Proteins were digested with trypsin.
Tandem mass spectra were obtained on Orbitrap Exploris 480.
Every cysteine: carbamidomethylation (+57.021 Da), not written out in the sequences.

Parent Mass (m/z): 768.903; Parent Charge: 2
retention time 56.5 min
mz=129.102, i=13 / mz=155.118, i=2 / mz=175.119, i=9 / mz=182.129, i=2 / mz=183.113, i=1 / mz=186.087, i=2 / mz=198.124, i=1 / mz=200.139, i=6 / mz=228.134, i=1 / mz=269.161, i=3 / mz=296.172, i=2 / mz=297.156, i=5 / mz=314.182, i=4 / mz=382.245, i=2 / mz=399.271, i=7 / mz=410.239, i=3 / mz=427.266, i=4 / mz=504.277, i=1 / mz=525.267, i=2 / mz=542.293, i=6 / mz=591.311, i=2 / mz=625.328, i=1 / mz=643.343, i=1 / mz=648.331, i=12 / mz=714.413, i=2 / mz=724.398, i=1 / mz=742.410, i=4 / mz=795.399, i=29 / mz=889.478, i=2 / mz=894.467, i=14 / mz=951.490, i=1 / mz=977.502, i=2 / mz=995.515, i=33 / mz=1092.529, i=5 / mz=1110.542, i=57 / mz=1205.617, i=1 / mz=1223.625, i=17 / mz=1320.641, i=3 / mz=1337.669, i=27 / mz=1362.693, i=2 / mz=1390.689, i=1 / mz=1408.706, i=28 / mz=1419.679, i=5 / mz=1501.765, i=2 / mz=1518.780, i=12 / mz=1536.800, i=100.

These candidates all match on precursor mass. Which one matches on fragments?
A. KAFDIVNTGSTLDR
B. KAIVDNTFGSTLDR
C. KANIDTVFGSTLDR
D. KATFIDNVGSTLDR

Choose C, KANIDTVFGSTLDR. The matched b and y ions number 9 for A, 11 for B, 19 for C and 9 for D.

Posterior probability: 99%
Peak annotations: 175.12 (y1), 182.13 (b2-H2O), 183.11 (b2-NH3), 186.09 (int AN), 200.14 (b2), 228.13 (int NI), 296.17 (b3-H2O), 297.16 (b3-NH3), 314.18 (b3), 399.27 (a4), 410.24 (b4-NH3), 427.27 (b4), 504.28 (y4), 525.27 (b5-NH3), 542.29 (b5), 591.31 (y5), 625.33 (b6-H2O), 643.34 (b6), 648.33 (y6), 714.41 (a7), 724.40 (b7-H2O), 742.41 (b7), 795.40 (y7), 889.48 (b8), 894.47 (y8), 977.50 (y9-H2O), 995.52 (y9), 1092.53 (y10-H2O), 1110.54 (y10), 1205.62 (y11-H2O), 1223.63 (y11), 1320.64 (y12-NH3), 1337.67 (y12), 1362.69 (b13), 1390.69 (y13-H2O), 1408.71 (y13), 1536.80 (prec)